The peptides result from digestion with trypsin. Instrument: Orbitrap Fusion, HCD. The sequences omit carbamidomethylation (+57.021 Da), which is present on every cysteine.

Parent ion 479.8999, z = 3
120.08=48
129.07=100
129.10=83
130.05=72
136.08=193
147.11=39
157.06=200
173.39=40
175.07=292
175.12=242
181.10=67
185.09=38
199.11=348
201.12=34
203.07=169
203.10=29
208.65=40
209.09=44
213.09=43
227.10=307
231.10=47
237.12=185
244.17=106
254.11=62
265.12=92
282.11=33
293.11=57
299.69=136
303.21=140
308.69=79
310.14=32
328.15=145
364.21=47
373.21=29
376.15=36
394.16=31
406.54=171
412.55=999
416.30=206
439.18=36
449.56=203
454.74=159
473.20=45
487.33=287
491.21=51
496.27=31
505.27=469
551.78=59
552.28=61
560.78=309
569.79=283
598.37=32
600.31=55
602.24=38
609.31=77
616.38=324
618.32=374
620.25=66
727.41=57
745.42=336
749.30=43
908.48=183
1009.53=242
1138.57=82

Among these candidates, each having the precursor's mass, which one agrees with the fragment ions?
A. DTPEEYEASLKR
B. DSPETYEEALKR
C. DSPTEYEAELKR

Select B (DSPETYEEALKR). How many b and y ions does each candidate match? 4 for A, 18 for B and 14 for C.

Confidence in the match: confident
Fragment assignments:
ion	m/z
imm. Y	136.08
a2	175.07
y1	175.12
int SP	185.09
int PE-CO	199.11
b2	203.07
int ET-CO	203.10
y3++	208.65
int PE-H2O	209.09
int ET-H2O	213.09
int PE	227.10
int ET	231.10
int TY-CO	237.12
y4++	244.17
int TY	265.12
b3-H2O	282.11
int YE	293.11
y5-H2O++	299.69
y2	303.21
y5++	308.69
int PET-H2O	310.14
int PET	328.15
y6-H2O++	364.21
y6++	373.21
int ETY-H2O	376.15
int ETY	394.16
y10+++	412.55
y3	416.30
y7++	454.74
y4	487.33
int PETY	491.21
y8-H2O++	496.27
y8++	505.27
y9-H2O++	560.78
y9++	569.79
y5-H2O	598.37
y10-H2O++	609.31
y5	616.38
y10++	618.32
int PETYE	620.25
y6-H2O	727.41
y6	745.42
int PETYEE	749.30
y7	908.48
y8	1009.53
y9	1138.57